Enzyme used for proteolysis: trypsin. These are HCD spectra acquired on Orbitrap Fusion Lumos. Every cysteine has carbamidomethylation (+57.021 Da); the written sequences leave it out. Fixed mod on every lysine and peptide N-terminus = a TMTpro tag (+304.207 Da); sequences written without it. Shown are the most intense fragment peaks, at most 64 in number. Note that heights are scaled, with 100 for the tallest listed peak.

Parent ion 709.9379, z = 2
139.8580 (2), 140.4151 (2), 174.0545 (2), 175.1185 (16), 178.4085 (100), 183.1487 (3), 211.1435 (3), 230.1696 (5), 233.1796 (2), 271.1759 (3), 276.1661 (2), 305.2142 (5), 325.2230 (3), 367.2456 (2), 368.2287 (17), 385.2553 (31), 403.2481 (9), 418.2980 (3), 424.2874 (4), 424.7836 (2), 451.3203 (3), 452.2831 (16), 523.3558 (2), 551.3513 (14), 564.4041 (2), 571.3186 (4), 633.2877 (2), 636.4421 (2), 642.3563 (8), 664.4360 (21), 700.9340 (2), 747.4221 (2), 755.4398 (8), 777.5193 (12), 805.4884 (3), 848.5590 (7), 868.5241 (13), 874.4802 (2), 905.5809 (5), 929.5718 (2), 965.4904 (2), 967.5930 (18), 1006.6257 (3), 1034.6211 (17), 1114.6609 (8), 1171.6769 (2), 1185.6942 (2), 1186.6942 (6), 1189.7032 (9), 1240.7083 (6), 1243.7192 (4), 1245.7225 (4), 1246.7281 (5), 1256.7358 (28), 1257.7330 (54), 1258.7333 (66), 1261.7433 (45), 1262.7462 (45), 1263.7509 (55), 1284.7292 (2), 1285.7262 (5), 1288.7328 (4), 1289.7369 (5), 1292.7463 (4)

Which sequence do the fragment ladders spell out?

Precursor (2+) at m/z 709.9379: neutral mass 1417.861 Da.

y series, C-terminal residue first, counted from water plus a proton (19.018):
y1 175.1185: +156.1007 = R
y3 385.2553: +210.1368 = tentatively L/I + P, order unknown
y ion 571.3186: +186.0633 = tentatively W, or A + D, or E + G, order unknown
y ion 642.3563: +71.0377 = A
y ion 755.4398: +113.0835 = L/I
y ion 868.5241: +113.0843 = L/I
y ion 967.5930: +99.0689 = V
The gap from the last y ion to the whole peptide (MH+) is 451.28, which corresponds to F with the terminal +304.21

Reading the b ions from the N-terminus, with a proton (1.007) as the start:
b1 452.2831: +451.2758 = F with the terminal +304.21
b2 551.3513: +99.0682 = V
b3 664.4360: +113.0847 = L/I
b4 777.5193: +113.0833 = L/I
b5 848.5590: +71.0397 = A
b6 905.5809: +57.0219 = G
b7 1034.6211: +129.0402 = E
The last b ion falls 366.24 short of MH+ minus water, which corresponds to a gap, not read here

So far the sequence reads FVLLAGE<gap 210.1368>R, with masses in place of the unread parts. Leu and Ile weigh the same, so both are written L.

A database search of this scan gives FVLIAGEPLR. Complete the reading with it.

The gap of 210.1368 is PL, calculated 210.137.
Total: 1417.862 Da calculated, 1417.861 Da from the precursor.

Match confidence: 0.99
Peak annotations:
  175.1185 y1 +R
  385.2553 y3 +PL
  571.3186 y5 +GE
  642.3563 y6 +A
  755.4398 y7 +I
  868.5241 y8 +L
  967.5930 y9 +V
  452.2831 b1 +F
  551.3513 b2 +V
  664.4360 b3 +L
  777.5193 b4 +I
  848.5590 b5 +A
  905.5809 b6 +G
  1034.6211 b7 +E
  271.1759 y2-NH3
  367.2456 y3-H2O
  368.2287 y3-NH3
  424.2874 a1
  523.3558 a2
  636.4421 a3
  1006.6257 a7
  700.9340 prec-H2O(2+)
  305.2142 intact tag